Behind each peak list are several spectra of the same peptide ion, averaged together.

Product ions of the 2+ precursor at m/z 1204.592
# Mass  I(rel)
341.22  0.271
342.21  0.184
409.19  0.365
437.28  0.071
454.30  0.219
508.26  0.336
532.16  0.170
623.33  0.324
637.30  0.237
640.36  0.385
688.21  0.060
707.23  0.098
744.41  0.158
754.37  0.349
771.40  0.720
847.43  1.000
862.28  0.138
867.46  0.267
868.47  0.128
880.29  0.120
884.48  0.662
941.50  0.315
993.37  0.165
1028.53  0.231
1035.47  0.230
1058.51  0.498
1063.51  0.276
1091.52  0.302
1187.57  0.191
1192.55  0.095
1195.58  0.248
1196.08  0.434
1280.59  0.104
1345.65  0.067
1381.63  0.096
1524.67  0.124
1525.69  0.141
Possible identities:
1. QVLIGEMLGSTSESEPLEVMMK - almost certain
Modified residues: none | Elemental formula: C102H174N24O36S3 | Theoretical neutral mass: 2407.1685 Da | Share of listed intensity explained: 74% | Backbone bonds with an ion: 13 of 21 | Order not fixed by the main ion series: Q1-L3, G5-E6, T11-S12, S14-E15, P16-L17, M20-K22
Peak labels: y(3) +MMK at 409.19; y(4) +V at 508.26; y(5) +E at 637.30; y(7) +PL at 847.43; y(9) +SE at 1063.51; y(10) +E at 1192.55; y(14) at 1524.67; b(3) +QVL at 341.22; b(4) +I at 454.30; b(6) +GE at 640.36; b(7) +M at 771.40; b(8) +L at 884.48; b(9) +G at 941.50; b(10) +S at 1028.53; b(13) +TSE at 1345.65; b(4)-NH3 at 437.28; b(6)-NH3 at 623.33; b(7)-NH3 at 754.37; b(8)-NH3 at 867.46; precursor-H2O²⁺ at 1195.58; precursor-NH3²⁺ at 1196.08; b(8)-NH3 13C at 868.47; y(14) 13C at 1525.69

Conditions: The specimen is from Zea mays. Fragmented by CID.